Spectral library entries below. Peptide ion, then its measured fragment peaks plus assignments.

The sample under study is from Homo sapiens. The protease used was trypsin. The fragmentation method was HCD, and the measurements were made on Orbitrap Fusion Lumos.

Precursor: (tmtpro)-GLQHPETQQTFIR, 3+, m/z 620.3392
120.080; 3 = immonium F
124.396; 3
175.118; 13 = y1
199.107; 11 = internal PE-CO
221.103; 3
227.102; 10 = internal PE
230.113; 3 = internal TQ
230.170; 4
235.118; 3 = internal HP
271.176; 3 = y2-NH3
305.214; 4 = intact tag
310.139; 3 = internal PET-H2O
323.224; 4
328.150; 3 = internal PET
346.150; 2
359.235; 3
362.235; 11 = b1
370.722; 5 = b4++
381.746; 2
435.270; 4 = y3
447.325; 6 = a2
451.319; 4
456.208; 2 = internal PETQ
469.772; 3
474.316; 2
475.319; 27 = b2
483.769; 5 = b6++
492.346; 10
536.318; 7 = y4
551.286; 6 = y9-H2O++
560.292; 12 = y9++
575.383; 13 = a3
584.265; 3 = internal PETQQ
598.321; 2 = b8++
598.693; 2
602.375; 6
603.378; 72 = b3
628.821; 3 = y10++
647.348; 3 = y5-NH3
662.351; 2 = b9++
664.376; 10 = y5
703.870; 4 = b10-H2O++
712.442; 13 = a4
740.436; 15 = b4
775.407; 3 = y6-NH3
792.434; 13 = y6
849.446; 4
851.449; 2
852.454; 2
875.469; 2 = y7-H2O
876.456; 2 = y7-NH3
893.481; 42 = y7
1004.512; 7 = y8-H2O
1022.523; 29 = y8
1075.549; 4
1077.619; 2
1078.615; 3
1079.615; 4
1082.630; 2
1084.637; 3
1101.564; 6 = y9-H2O
1102.552; 5 = y9-NH3
1119.575; 100 = y9
1256.634; 10 = y10
How sure: almost certain

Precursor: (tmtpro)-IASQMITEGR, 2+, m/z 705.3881
136.075; 6
158.092; 8 = y1-NH3
175.118; 21 = y1
178.324; 7
215.113; 8 = y2-NH3
216.097; 4
230.169; 14
231.097; 4
232.140; 41 = y2
232.176; 4
233.179; 7
287.134; 6 = internal ASQ
305.214; 22 = intact tag
312.166; 3
323.224; 7
343.711; 4
347.137; 5 = internal SQM
361.182; 5 = y3
390.303; 17 = a1
418.174; 7 = internal ASQM
418.298; 27 = b1
442.274; 4
445.203; 5 = y4-NH3
451.319; 8
462.229; 10 = y4
489.335; 13 = b2
531.258; 5
548.371; 3 = a3
558.356; 4 = b3-H2O
575.313; 7 = y5
576.366; 10 = b3
676.430; 4
683.699; 4
684.034; 4
686.414; 5 = b4-H2O
776.350; 4
790.424; 8
834.412; 5 = y7
835.465; 27 = b5
921.443; 13 = y8
944.479; 4
944.978; 6
947.486; 5
948.550; 7 = b6
992.479; 41 = y9
1105.563; 11
1177.597; 8
1180.608; 14
1204.609; 4
1230.619; 8
1231.611; 16
1234.624; 9
1237.628; 13
1247.637; 35
1248.634; 100
1249.633; 100
1252.644; 57
1253.648; 59
1254.651; 67
1276.625; 4
1278.632; 6
1280.638; 4
1282.644; 3
1283.645; 3
How sure: almost certain

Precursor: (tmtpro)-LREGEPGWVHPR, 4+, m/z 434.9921
158.092; 7 = y1-NH3
159.091; 100 = immonium W
166.061; 5
175.119; 59 = y1
187.086; 5
205.119; 18 = y3++
230.170; 7
235.118; 8 = internal HP
237.134; 9 = internal VH
254.161; 4 = y2-H2O
255.145; 20 = y2-NH3
272.171; 89 = y2
305.214; 6 = intact tag
331.187; 5
339.179; 4 = y5-NH3++
356.182; 4
373.209; 9
380.735; 8 = b4++
392.203; 6 = y3-NH3
401.226; 9
409.230; 66 = y3
418.298; 5 = b1
431.259; 20
445.256; 59 = b5++
447.288; 5
493.783; 12 = b6++
508.297; 77 = y4
521.794; 6
522.294; 95 = b7++
547.360; 6
550.805; 8
586.341; 5
601.335; 71
615.333; 34 = b8++
650.870; 5
694.378; 11 = y5
706.403; 7
706.483; 7
707.402; 20
707.477; 18
708.402; 23
708.474; 22
711.413; 14
711.484; 12
712.417; 15
712.487; 13
713.419; 19
713.491; 23
729.368; 4
743.435; 5 = b4-NH3
751.398; 18 = y6
848.451; 5 = y7
872.479; 9 = b5-NH3
882.444; 5
883.442; 7
888.459; 4
889.506; 6 = b5
1015.581; 5 = a7
1040.527; 5
1041.526; 8
1043.578; 27 = b7
1046.544; 5
1201.662; 8 = a8
1229.658; 6 = b8
How sure: almost certain